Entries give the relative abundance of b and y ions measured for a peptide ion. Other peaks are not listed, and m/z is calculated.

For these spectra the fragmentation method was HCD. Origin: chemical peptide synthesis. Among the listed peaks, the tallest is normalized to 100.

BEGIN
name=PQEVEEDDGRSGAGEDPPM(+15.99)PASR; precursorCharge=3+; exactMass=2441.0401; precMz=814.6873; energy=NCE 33
175.119, 5 (y1);
226.119, 71 (b2);
262.151, 3 (y2);
337.668, 1 (y6(2+));
355.161, 53 (b3);
386.195, 12 (y7(2+));
430.241, 10 (y4);
454.230, 16 (b4);
577.276, 1 (y5);
578.249, 1 (b10(2+));
583.272, 5 (b5);
674.329, 6 (y6);
685.795, 1 (b13(2+));
712.315, 3 (b6);
750.847, 13 (y15(2+));
771.382, 100 (y7);
778.827, 5 (b15(2+));
808.360, 7 (y16(2+));
827.342, 4 (b7);
836.340, 15 (b16(2+));
865.874, 4 (y17(2+));
886.409, 2 (y8);
930.395, 8 (y18(2+));
942.369, 3 (b8);
994.916, 8 (y19(2+));
1044.450, 7 (y20(2+));
1108.972, 11 (y21(2+));
1173.001, 3 (y22(2+));
1671.673, 1 (b16)
END

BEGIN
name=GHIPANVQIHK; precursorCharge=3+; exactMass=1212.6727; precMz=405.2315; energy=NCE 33
147.113, 14 (y1);
195.088, 100 (b2);
284.172, 36 (y2);
295.656, 3 (b6(2+));
308.172, 97 (b3);
312.695, 5 (y5(2+));
345.190, 2 (b7(2+));
369.716, 2 (y6(2+));
397.256, 19 (y3);
405.224, 40 (b4);
409.219, 2 (b8(2+));
453.761, 28 (y8(2+));
476.262, 30 (b5);
510.303, 3 (y9(2+));
525.314, 25 (y4);
590.305, 28 (b6);
624.383, 19 (y5);
689.373, 5 (b7);
738.426, 10 (y6);
809.463, 7 (y7);
817.432, 2 (b8);
906.516, 3 (y8)
END

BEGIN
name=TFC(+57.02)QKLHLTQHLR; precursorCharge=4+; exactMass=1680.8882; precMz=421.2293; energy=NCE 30
175.119, 36 (y1);
213.135, 12 (y3(2+));
249.123, 16 (b2);
288.203, 27 (y2);
327.688, 17 (y5(2+));
384.230, 22 (y6(2+));
425.254, 42 (y10(3+));
425.262, 42 (y3);
452.759, 44 (y7(2+));
478.598, 80 (y11(3+));
509.301, 19 (y8(2+));
527.621, 29 (y12(3+));
553.320, 41 (y4);
573.349, 35 (y9(2+));
637.378, 16 (y10(2+));
654.368, 100 (y5);
717.393, 19 (y11(2+));
767.452, 46 (y6);
904.511, 16 (y7);
1017.595, 8 (y8)
END

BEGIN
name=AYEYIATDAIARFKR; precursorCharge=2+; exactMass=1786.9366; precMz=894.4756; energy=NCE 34
175.119, 100 (y1);
235.108, 71 (b2);
303.214, 7 (y2);
364.150, 91 (b3);
431.275, 92 (y7(2+));
450.282, 10 (y3);
488.788, 6 (y8(2+));
527.214, 27 (b4);
539.312, 5 (y9(2+));
574.830, 7 (y10(2+));
606.383, 3 (y4);
631.372, 10 (y11(2+));
640.298, 7 (b5);
711.335, 3 (b6);
712.904, 31 (y12(2+));
777.425, 10 (y13(2+));
790.505, 3 (y6);
858.957, 6 (y14(2+));
861.542, 32 (y7);
927.409, 3 (b8);
976.569, 6 (y8);
1077.616, 5 (y9);
1148.653, 13 (y10);
1261.738, 7 (y11);
1613.832, 19 (b14)
END

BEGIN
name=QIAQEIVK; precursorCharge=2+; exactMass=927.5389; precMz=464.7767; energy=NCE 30
147.113, 41 (y1);
242.150, 7 (b2);
246.181, 27 (y2);
308.687, 4 (y5(2+));
313.187, 6 (b3);
344.205, 10 (y6(2+));
359.265, 13 (y3);
488.308, 31 (y4);
616.366, 23 (y5);
687.404, 100 (y6);
800.488, 6 (y7)
END

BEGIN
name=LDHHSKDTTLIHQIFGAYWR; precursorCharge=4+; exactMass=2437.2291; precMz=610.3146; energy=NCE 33
175.119, 28 (y1);
229.118, 30 (b2);
359.685, 7 (b6(2+));
361.198, 10 (y2);
366.177, 11 (b3);
466.909, 9 (b12(3+));
509.595, 33 (b13(3+));
524.262, 15 (y3);
547.290, 12 (b14(3+));
574.788, 9 (b10(2+));
589.299, 28 (y9(2+));
631.330, 15 (b11(2+));
645.841, 11 (y10(2+));
652.320, 71 (y5);
699.860, 34 (b12(2+));
752.907, 14 (y12(2+));
755.380, 14 (b19(3+));
763.889, 15 (b13(2+));
799.389, 100 (y6);
803.430, 14 (y13(2+));
912.473, 35 (y7);
1040.531, 15 (y8)
END

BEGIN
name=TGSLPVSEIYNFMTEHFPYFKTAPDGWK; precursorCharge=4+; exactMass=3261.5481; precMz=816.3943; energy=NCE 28
147.113, 15 (y1);
159.076, 29 (b2);
246.108, 100 (b3);
359.193, 11 (b4);
390.214, 30 (y3);
602.293, 27 (y5);
652.310, 4 (y16(3+));
655.332, 16 (y11(2+));
673.330, 11 (y6);
728.867, 4 (y12(2+));
771.388, 5 (b8);
774.378, 23 (y7);
797.396, 11 (y13(2+));
861.917, 5 (y14(2+));
884.472, 5 (b9);
902.473, 7 (y8);
903.421, 17 (y22(3+));
912.441, 16 (y15(2+));
936.444, 6 (y23(3+));
968.795, 47 (y24(3+));
977.961, 18 (y16(2+));
1047.536, 4 (b10);
1049.542, 7 (y9);
1051.496, 11 (y17(2+));
1108.517, 21 (y18(2+));
1190.049, 34 (y19(2+));
1246.591, 8 (y20(2+));
1309.658, 30 (y11);
1311.112, 5 (y21(2+));
1354.628, 30 (y22(2+));
1404.162, 4 (y23(2+));
1456.726, 8 (y12)
END

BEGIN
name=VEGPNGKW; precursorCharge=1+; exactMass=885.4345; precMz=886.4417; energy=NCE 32
286.140, 20 (b3);
333.192, 22 (y2);
390.214, 22 (y3);
497.235, 13 (b5);
554.257, 19 (b6);
601.309, 38 (y5);
658.331, 100 (y6);
682.352, 39 (b7);
787.373, 13 (y7)
END

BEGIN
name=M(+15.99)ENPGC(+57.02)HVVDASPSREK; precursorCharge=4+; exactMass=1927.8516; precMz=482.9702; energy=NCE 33
147.113, 22 (y1);
277.085, 13 (b2);
308.674, 47 (y5(2+));
352.190, 10 (y6(2+));
387.709, 7 (y7(2+));
391.128, 10 (b3);
421.650, 3 (b7(2+));
445.222, 12 (y8(2+));
481.233, 3 (y13(3+));
494.757, 13 (y9(2+));
513.584, 15 (y14(3+));
519.289, 24 (y4);
544.291, 3 (y10(2+));
578.232, 9 (b10(2+));
612.820, 6 (y11(2+));
616.341, 100 (y5);
692.836, 3 (y12(2+));
703.373, 17 (y6);
721.346, 3 (y13(2+));
769.873, 11 (y14(2+));
774.410, 12 (y7);
889.437, 21 (y8);
988.506, 8 (y9)
END

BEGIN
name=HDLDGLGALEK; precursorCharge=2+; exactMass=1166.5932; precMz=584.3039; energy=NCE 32
147.113, 34 (y1);
253.093, 100 (b2);
259.153, 2 (y5(2+));
276.155, 28 (y2);
326.158, 2 (b6(2+));
354.669, 8 (b7(2+));
366.177, 12 (b3);
389.239, 19 (y3);
390.188, 7 (b8(2+));
446.730, 1 (b9(2+));
460.277, 8 (y4);
481.204, 21 (b4);
517.298, 19 (y5);
538.226, 8 (b5);
630.382, 4 (y6);
651.310, 12 (b6);
687.404, 30 (y7);
708.331, 23 (b7);
779.368, 52 (b8);
802.430, 21 (y8);
892.452, 23 (b9);
915.515, 46 (y9);
1021.495, 14 (b10);
1030.542, 52 (y10)
END

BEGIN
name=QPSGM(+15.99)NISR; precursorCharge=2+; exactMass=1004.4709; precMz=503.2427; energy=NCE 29
175.119, 33 (y1);
262.151, 88 (y2);
318.660, 11 (y5(2+));
375.235, 35 (y3);
390.687, 30 (y7(2+));
439.213, 30 (y8(2+));
489.278, 100 (y4);
636.313, 26 (y5);
780.367, 53 (y7)
END